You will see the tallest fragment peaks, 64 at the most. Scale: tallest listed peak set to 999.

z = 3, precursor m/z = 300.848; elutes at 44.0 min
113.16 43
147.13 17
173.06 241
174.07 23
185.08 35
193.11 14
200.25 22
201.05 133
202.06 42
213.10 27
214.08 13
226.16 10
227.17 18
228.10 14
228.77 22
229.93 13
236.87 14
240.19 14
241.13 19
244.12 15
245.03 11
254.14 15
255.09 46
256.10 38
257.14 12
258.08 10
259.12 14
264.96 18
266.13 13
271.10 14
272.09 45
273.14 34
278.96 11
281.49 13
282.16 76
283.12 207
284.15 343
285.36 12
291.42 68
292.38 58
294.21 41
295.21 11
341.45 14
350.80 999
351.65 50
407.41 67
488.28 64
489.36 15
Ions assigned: 284.15 = y2 +HK, 488.28 = y4 +FG, 294.21 = y5++ +V, 350.80 = y6++ +L, 407.41 = y7++ +L, 201.05 = b2 +SL, 173.06 = a2, 489.36 = y4 isotope
Peptide candidates:
1) SLLVFGHK, probability 0.99
PTMs: none
Molecular formula: C43H69N11O10
Observed mass: 899.522 Da

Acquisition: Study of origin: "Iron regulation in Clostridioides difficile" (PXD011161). The sample material stems from Clostridioides difficile 050-P50-2011. Sample details: material: cells (cytoplasmic proteome); genotype: wild type; treatment: low iron; dose: 0.2 µM iron; time: exponential growth phase; medium: Clostridium difficile minimal medium (CDMM). Protease: trypsin. Instrument: LTQ Orbitrap Elite, CID. Fragment m/z values are accurate only to about 0.5.